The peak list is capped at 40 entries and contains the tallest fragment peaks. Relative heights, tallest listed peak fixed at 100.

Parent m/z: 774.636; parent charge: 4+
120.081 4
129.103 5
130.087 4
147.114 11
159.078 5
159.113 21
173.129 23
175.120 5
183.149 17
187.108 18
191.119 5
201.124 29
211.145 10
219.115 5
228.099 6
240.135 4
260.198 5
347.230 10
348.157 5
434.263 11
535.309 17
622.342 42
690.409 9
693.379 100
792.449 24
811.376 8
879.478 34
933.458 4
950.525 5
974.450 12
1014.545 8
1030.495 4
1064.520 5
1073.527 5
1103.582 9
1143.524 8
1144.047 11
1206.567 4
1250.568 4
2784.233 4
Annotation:
147.114 → y1 +K
260.198 → y2 +I
347.230 → y3 +S
434.263 → y4 +S
535.309 → y5 +T
622.342 → y6 +S
693.379 → y7 +A
792.449 → y8 +V
879.478 → y9 +S
950.525 → y10 +A
933.458 → y28^3+
201.124 → b2 +LS
129.103 → y1-18
130.087 → y1-17
1143.524 → b23-18^2+
1144.047 → b23-17^2+
173.129 → a2
159.078 → internal SA
159.113 → internal SV-28
183.149 → internal PI-28
187.108 → internal SV
211.145 → internal PI
120.081 → imm(F)
Proposed peptide: LSPIIEDSREATHSSGFSGSSASVASTSSIK
How sure: good
Calculated monoisotopic mass: 3094.5055 Da | Explained intensity: 80% | Bond coverage: 12 of 30 | Neutral mass: 3094.515 Da

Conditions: This sample is of Homo sapiens origin. Sample details: strain: HEK293T; material: cells; method: Q Exactive, data-dependent MS/MS. The sample was digested using trypsin. Fragmentation mode: HCD.